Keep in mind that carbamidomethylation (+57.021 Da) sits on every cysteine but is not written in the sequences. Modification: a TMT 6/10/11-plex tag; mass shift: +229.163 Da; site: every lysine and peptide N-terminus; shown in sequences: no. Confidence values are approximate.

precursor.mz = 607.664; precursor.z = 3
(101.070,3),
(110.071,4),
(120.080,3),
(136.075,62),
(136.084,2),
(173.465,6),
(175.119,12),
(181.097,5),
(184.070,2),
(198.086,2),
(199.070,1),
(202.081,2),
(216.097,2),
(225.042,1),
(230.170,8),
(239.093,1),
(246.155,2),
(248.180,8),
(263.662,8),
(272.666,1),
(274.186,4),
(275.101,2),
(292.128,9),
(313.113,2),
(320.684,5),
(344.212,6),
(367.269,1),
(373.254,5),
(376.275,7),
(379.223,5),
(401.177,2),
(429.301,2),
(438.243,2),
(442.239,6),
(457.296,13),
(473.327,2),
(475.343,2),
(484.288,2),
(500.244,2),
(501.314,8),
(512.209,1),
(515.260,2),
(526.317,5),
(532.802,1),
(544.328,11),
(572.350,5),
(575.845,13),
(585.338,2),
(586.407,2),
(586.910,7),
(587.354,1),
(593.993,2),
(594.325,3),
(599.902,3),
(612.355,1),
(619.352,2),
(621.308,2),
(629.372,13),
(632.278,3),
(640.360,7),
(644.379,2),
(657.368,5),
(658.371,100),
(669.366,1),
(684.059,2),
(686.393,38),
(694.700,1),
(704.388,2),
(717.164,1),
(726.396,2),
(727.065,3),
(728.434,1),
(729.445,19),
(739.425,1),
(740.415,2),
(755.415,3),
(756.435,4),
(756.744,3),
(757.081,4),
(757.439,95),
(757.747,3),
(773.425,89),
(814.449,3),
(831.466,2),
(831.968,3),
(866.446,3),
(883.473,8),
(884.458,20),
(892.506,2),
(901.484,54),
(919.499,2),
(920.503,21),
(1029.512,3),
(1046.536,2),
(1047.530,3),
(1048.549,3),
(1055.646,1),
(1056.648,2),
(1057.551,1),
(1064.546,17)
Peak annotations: 175.119 [y1 +R] | 274.186 [y2 +V] | 373.254 [y3 +V] | 501.314 [y4 +Q] | 572.350 [y5 +A] | 629.372 [y6 +G] | 686.393 [y7 +G] | 773.425 [y8 +S] | 901.484 [y9 +Q] | 1064.546 [y10 +Y] | 344.212 [b1 +N] | 457.296 [b2 +I] | 544.328 [b3 +S] | 658.371 [b4 +N] | 757.439 [b5 +V] | 920.503 [b6 +Y] | 484.288 [y4-NH3] | 669.366 [y7-NH3] | 755.415 [y8-H2O] | 883.473 [y9-H2O] | 884.458 [y9-NH3] | 442.239 [y9-H2O++] | 1046.536 [y10-H2O] | 526.317 [b3-H2O] | 640.360 [b4-H2O] | 739.425 [b5-H2O] | 740.415 [b5-NH3] | 429.301 [a2] | 729.445 [a5] | 892.506 [a6] | 184.070 [int. SN-H2O] | 198.086 [int. QS-H2O] | 202.081 [int. SN] | 216.097 [int. QS] | 292.128 [int. YQ] | 101.070 [Q immonium] | 136.075 [Y immonium] | 230.170 [tag ion]
Proposed sequence: NISNVYQSGGAQVVR, 0.99
Mods: only the fixed ones
Theoretical neutral mass: 1819.9743 Da
Explained intensity: 79%
Backbone bonds with an ion: 14 of 14
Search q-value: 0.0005
Stretches of unproven order: none

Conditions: Sampled organism(s): Thermochaetoides thermophila. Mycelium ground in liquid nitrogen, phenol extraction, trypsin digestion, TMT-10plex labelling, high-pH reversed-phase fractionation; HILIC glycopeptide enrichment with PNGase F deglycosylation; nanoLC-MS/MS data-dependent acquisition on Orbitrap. Experimental condition: strain: CGMCC 3.17990; material: mycelium; medium: CCM medium; time: 3 days growth; temperature: 30, 50 and 55 °C mixed in one TMT set; fraction: 2. The digestion used trypsin. Instrument used: Q Exactive Plus. Fragmentation used: HCD.